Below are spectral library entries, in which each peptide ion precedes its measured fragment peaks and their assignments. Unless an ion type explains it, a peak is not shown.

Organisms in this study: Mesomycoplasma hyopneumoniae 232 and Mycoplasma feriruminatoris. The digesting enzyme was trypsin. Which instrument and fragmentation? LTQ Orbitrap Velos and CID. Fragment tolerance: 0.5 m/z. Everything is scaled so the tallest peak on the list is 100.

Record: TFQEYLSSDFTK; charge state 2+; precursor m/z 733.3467
395.20 15 y3
506.25 16 b4
597.33 33 y5
600.47 90 y10-H2O++
609.49 35 y10++
652.46 12 b5-NH3
669.39 13 b5
684.36 100 y6
685.35 17 y6 13C
782.43 17 b6
797.45 61 y7
798.54 17 y7 13C
960.53 47 y8
961.49 21 y8 13C
1089.57 32 y9
1090.63 13 y9 13C
1217.65 27 y10
1218.62 16 b10
Reliability: very strong